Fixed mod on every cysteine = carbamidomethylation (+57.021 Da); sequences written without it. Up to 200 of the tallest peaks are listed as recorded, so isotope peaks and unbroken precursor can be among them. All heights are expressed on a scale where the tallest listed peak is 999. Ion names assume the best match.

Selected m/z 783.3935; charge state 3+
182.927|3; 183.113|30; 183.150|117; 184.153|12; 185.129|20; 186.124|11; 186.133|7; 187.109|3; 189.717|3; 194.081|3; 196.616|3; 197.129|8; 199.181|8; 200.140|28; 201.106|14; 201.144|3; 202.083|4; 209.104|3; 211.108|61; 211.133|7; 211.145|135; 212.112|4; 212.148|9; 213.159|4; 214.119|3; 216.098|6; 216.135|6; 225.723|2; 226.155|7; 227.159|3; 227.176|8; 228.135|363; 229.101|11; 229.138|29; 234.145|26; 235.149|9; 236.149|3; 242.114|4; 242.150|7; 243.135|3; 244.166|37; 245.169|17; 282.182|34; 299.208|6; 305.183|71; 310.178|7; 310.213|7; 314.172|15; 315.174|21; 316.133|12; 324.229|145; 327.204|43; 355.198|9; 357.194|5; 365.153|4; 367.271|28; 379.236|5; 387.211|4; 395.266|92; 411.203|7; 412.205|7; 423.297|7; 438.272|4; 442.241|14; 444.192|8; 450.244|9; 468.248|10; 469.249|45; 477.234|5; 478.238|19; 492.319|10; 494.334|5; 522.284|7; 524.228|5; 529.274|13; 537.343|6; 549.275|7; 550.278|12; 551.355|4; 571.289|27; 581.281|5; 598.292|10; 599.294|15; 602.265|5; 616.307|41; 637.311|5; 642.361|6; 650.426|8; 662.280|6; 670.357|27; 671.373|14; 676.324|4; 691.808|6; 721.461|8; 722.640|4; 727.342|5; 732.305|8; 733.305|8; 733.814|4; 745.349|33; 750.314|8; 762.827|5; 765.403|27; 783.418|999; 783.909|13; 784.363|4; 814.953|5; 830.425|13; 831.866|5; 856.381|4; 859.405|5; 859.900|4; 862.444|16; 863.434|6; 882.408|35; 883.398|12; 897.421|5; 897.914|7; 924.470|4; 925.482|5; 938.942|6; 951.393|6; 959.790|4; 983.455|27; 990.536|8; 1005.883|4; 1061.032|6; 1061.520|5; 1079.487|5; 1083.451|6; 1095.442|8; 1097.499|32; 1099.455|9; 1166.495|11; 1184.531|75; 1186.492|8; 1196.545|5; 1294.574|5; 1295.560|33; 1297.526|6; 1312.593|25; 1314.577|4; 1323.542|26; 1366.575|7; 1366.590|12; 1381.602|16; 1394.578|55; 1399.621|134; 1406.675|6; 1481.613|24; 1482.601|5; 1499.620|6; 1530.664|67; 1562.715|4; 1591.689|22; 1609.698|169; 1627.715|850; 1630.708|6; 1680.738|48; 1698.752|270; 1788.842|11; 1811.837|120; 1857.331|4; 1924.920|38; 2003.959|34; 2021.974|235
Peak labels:
| m/z | ion |
|---|---|
| 1627.715 | y15 |
| 228.135 | b2 |
| 1698.752 | y16 |
| 2021.974 | y19 |
| 1609.698 | y15-18 |
| 324.229 | int PLL |
| 211.145 | int PL |
| 1399.621 | y13 |
| 1811.837 | y17 |
| 183.150 | int PL-28 |
| 395.266 | int PLLA |
| 1184.531 | y11 |
| 305.183 | y3 |
| 1530.664 | y14 |
| 211.108 | b2-17 |
| 1680.738 | y16-18 |
| 327.204 | b3 |
| 616.307 | y6 |
| 1924.920 | y18 |
| 882.408 | y8 |
| 2003.959 | y19-18 |
| 282.182 | int LAP |
| 1295.560 | y12-17 |
| 745.349 | y7 |
| 1097.499 | y10 |
| 229.138 | b2 isotope |
| 200.140 | a2 |
| 983.455 | y9 |
| 234.145 | y2 |
| 1312.593 | y12 |
| 185.129 | int LA |
| 1381.602 | y13-18 |
| 442.241 | y4 |
| 201.106 | int PM-28 |
| 529.274 | y5 |
| 316.133 | int PMS |
| 184.153 | int PL-28 isotope |
| 186.124 | int NV-28 |
| 229.101 | int PM |
| 598.292 | y6-18 |
| 492.319 | int PLLAP |
| 212.148 | int PL isotope |
| 235.149 | y2 isotope |
| 199.181 | int LL-28 |
| 197.129 | int VP |
| 227.176 | int LL |
| 444.192 | int PMSQ |
| 650.426 | b6 |
| 721.461 | b7 |
| 423.297 | int VPLL |
| 310.178 | b3-17 |
| 186.133 | int LA isotope |
| 310.213 | int VPL |
| 897.914 | y17-17^2+ |
| 216.098 | int SQ |
| 299.208 | a3 |
| 1061.032 | y20^2+ |
| 691.808 | y13-17^2+ |
| 216.135 | y2-18 |
| 537.343 | b5 |
| 897.421 | y17-18^2+ |
| 1294.574 | y12-18 |
| 727.342 | y7-18 |
| 1079.487 | y10-18 |
| 202.083 | int SN |
| 212.112 | b2-17 isotope |
| 214.119 | int NV |
| 201.144 | a2 isotope |
| 209.104 | int HA |
| 236.149 | y2 2nd isotope |
Proposed peptide: LNVPLLAPMSQSNTHESSHASK
How sure: high, 99%
Modifications: none
Calculated monoisotopic mass: 2347.1590 Da
Precursor mass error: -0.2 ppm
Share of listed intensity explained: 66%
Backbone bonds with an ion: 19 of 21
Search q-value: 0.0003
Residues whose order the peaks leave open: L1-N2, S21-K22

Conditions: The sample comes from Saccharomyces cerevisiae. Sample conditions: material: affinity pull-down eluate. The proteins underwent trypsin digestion. Instrument: Orbitrap Fusion Lumos. Fragments with a clear isotope pattern were recalculated as singly charged ions.